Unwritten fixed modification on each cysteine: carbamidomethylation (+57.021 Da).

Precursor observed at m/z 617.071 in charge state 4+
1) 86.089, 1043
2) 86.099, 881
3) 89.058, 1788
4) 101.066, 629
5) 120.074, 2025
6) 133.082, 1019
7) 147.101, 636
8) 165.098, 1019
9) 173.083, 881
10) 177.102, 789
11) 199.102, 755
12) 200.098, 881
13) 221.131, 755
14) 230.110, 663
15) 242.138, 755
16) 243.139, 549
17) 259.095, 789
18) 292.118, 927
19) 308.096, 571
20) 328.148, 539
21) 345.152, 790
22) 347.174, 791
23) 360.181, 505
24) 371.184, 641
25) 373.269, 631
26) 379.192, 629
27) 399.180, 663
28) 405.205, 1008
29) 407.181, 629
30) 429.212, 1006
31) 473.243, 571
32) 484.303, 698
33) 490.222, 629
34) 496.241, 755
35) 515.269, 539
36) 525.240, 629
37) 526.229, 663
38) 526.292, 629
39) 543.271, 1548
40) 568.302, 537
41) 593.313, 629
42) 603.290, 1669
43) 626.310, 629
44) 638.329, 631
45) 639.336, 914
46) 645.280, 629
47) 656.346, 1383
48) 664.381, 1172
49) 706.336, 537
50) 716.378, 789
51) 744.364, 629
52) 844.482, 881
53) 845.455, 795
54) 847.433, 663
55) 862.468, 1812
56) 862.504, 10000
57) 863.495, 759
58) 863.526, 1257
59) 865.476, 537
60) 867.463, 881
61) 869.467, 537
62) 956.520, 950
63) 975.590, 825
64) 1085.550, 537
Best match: TALQELTQAQFCVIPTYQLLK - 90%
Formula: C112H181N27O33S | Theoretical neutral mass: 2464.3036 Da | Protein's organism: Helicobacter pylori | Observed mass: 2464.255 Da
Interpreted peaks: 86.10 = L/I immonium, 371.18 = int LQE, 373.27 = y_3+, 405.21 = int YQL, 484.30 = y_4-NH3+, 490.22 = int PTYQ, 515.27 = a_5+, 525.24 = b_5-H2O+, 526.23 = b_5-NH3+, 543.27 = b_5+, 638.33 = b_6-H2O+, 639.34 = b_6-NH3+, 656.35 = b_6+, 664.38 = y_5+, 844.48 = y_7-H2O+, 845.46 = y_7-NH3+, 862.50 = y_7+, 863.50 = y_7+ isotope, 867.46 = b_8-H2O+, 956.52 = b_9+, 975.59 = y_8+

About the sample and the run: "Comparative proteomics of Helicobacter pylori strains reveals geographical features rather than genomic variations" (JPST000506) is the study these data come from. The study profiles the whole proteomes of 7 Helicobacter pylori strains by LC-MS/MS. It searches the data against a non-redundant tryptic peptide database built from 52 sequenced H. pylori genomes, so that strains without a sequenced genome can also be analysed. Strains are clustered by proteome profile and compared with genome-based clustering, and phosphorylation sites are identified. Experimental condition: organism: Helicobacter pylori. Digestion was done with trypsin.